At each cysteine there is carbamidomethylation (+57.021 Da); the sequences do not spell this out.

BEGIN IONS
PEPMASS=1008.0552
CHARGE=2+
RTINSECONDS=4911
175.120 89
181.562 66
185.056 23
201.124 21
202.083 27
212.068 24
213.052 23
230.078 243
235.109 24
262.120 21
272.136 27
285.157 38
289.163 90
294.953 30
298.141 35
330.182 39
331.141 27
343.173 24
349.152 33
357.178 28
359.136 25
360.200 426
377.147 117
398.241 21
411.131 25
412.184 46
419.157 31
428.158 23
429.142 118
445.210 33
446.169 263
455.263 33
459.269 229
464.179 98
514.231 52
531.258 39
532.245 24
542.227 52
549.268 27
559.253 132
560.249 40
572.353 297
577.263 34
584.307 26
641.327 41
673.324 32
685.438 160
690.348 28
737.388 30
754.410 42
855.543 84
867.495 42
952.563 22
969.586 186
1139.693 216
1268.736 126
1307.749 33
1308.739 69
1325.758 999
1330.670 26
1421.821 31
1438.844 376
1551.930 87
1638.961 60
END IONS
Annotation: 175.120 y1 | 289.163 y2 | 360.200 y3 | 459.269 y4 | 572.353 y5 | 685.438 y6 | 855.543 y7 | 969.586 y8 | 1139.693 y9 | 1268.736 y10 | 1325.758 y11 | 1438.844 y12 | 1551.930 y13 | 1638.961 y14 | 230.078 b2 | 377.147 b3 | 464.179 b4 | 577.263 b5 | 690.348 b6 | 1330.670 b11 | 272.136 y2-NH3 | 343.173 y3-NH3 | 952.563 y8-NH3 | 1307.749 y11-H2O | 1308.739 y11-NH3 | 1421.821 y12-NH3 | 212.068 b2-H2O | 213.052 b2-NH3 | 359.136 b3-H2O | 446.169 b4-H2O | 559.253 b5-H2O | 673.324 b6-NH3 | 202.083 a2 | 349.152 a3 | 549.268 a5 | 201.124 int(SL) | 235.109 int(FS) | 262.120 int(NF) | 285.157 int(K[Acetyl]N) | 357.178 int(GEK[Acetyl]) | 398.241 int(NK[Acetyl]I) | 455.263 int(K[Acetyl]NK[Acetyl]) | 584.307 int(EK[Acetyl]NK[Acetyl])
Top candidate: DNFSLLGEK[Acetyl]NK[Acetyl]ILVANR
Est. probability: 0.90
Also possible: none close
Modified residues: acetylation on K9 and acetylation on K11; Theoretical neutral mass: 2014.0847 Da; Error: +5.5 ppm; Cleavages seen: 15 of 16; From protein: Pyruvate carboxylase 2 (PYC2, P32327); Protein's organism: Saccharomyces cerevisiae; Order not shown by the fragments: D1-N2

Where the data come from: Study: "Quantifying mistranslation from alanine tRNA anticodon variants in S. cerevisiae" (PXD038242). Sampled organism(s): Saccharomyces cerevisiae. The sample: material: cells; medium: medium lacking leucine and uracil. For digestion, trypsin was used. The instrument in this experiment was Orbitrap Eclipse; ions were fragmented by HCD.